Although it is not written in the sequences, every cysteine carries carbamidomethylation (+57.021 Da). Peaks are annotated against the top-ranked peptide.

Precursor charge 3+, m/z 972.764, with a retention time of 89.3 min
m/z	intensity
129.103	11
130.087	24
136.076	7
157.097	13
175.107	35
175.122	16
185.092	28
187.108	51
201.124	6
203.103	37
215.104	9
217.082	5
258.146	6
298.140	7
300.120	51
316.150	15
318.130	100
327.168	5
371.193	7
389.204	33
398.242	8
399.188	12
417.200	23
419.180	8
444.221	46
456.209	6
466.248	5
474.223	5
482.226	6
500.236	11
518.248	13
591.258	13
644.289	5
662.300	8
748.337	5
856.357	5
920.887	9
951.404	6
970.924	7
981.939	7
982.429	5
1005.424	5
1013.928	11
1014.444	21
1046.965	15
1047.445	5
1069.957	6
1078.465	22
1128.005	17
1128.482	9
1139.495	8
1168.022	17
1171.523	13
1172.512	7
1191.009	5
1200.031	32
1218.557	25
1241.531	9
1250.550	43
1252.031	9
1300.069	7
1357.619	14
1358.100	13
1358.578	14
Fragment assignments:
* 175.122 = y1
* 444.221 = y4
* 591.258 = y5
* 419.180 = y7++
* 951.404 = y8
* 748.337 = y13++
* 856.357 = y15++
* 920.887 = y16++
* 1013.928 = y18++
* 1078.465 = y19++
* 1128.005 = y20++
* 1171.523 = y21++
* 1200.031 = y22++
* 1250.550 = y23++
* 1300.069 = y24++
* 1357.619 = y25++
* 203.103 = b2
* 318.130 = b3
* 417.200 = b4
* 518.248 = b5
* 662.300 = b7
* 981.939 = y18-CH4SO++
* 1005.424 = y18-NH3++
* 1069.957 = y19-NH3++
* 1168.022 = y22-CH4SO++
* 1191.009 = y22-H2O++
* 1218.557 = y23-CH4SO++
* 1241.531 = y23-H2O++
* 185.092 = b2-H2O
* 300.120 = b3-H2O
* 399.188 = b4-H2O
* 500.236 = b5-H2O
* 644.289 = b7-H2O
* 175.107 = a2
* 389.204 = a4
* 187.108 = SV internal
* 201.124 = VT internal
* 215.104 = DV internal
* 217.082 = TD internal
* 258.146 = VTG internal
* 298.140 = TDV-H2O internal
* 316.150 = TDV internal
* 474.223 = ETDK internal
Putative peptide: TTDVTGSVESVETDKGEETNM(+15.99)VM(+15.99)PGDR
Chance of being right: 0.99
Other contenders: n/a
PTMs: oxidation on M21 and oxidation on M23
Calculated monoisotopic mass: 2915.2648 Da
Backbone bonds with an ion: 16 of 26
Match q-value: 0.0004

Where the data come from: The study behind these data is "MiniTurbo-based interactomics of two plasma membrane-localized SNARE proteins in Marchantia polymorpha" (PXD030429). The sample under study is from Marchantia polymorpha. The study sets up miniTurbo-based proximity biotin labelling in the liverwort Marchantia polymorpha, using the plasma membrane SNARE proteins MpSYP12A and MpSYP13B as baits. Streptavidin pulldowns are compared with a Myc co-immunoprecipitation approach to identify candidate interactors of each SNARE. The peptides come from proteins digested with trypsin. The instrument in this experiment was Q Exactive; ions were fragmented by HCD.